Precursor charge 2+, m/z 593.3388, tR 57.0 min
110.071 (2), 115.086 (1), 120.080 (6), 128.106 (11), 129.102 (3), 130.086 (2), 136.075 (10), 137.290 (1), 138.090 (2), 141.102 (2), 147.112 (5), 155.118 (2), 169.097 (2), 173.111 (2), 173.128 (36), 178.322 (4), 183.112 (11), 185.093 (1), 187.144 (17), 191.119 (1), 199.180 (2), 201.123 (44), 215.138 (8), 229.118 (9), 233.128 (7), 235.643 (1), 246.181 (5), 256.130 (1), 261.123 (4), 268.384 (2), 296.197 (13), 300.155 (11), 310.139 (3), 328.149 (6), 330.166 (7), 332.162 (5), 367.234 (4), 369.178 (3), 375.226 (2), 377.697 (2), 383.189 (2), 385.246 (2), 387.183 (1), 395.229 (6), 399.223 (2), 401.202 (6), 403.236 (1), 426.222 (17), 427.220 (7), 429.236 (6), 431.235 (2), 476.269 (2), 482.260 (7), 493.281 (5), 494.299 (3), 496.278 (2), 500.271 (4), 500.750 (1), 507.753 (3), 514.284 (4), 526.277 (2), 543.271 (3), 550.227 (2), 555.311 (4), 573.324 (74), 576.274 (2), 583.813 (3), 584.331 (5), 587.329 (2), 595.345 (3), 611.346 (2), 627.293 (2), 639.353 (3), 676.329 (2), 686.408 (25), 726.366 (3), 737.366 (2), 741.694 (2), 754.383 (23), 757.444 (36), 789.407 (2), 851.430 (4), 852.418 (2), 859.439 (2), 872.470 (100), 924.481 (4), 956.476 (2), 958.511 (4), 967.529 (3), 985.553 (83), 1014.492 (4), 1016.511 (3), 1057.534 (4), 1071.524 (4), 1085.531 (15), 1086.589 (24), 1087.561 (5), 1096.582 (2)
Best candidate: VTIDALPTEVK (confident, 99%)
Chemical formula: C53H92N12O18; Theoretical neutral mass: 1184.6653 Da; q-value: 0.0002; Measured neutral mass: 1184.663 Da
Peaks accounted for: 129.102 y1-H2O, 130.086 y1-NH3, 147.112 y1, 173.128 a2, 183.112 b2-H2O, 187.144 int. TI-CO, 201.123 b2, 215.138 int. TI, 229.118 int. ID, 246.181 y2, 296.197 b3-H2O, 300.155 int. IDA, 310.139 int. PTE-H2O, 328.149 int. PTE, 330.166 int. TID, 375.226 y3, 401.202 int. TIDA, 427.220 int. PTEV, 429.236 b4, 476.269 y4, 482.260 b5-H2O, 493.281 y9^2+, 500.271 b5, 555.311 y5-H2O, 573.324 y5, 584.331 parent-H2O^2+, 595.345 b6-H2O, 686.408 y6, 757.444 y7, 872.470 y8, 985.553 y9

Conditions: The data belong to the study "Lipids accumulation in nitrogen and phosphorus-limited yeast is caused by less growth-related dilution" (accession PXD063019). Species listed for the study: Yarrowia lipolytica and Rhodotorula toruloides. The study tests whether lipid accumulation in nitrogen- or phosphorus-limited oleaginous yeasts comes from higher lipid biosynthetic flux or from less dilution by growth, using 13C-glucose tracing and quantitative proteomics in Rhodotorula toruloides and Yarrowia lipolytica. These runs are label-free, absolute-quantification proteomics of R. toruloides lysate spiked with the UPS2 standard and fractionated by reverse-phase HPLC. Sample conditions: strain: IFO0880; material: cells; method: label-free data-dependent acquisition, Orbitrap Fusion Lumos. The digestion used trypsin. The fragments were produced by HCD.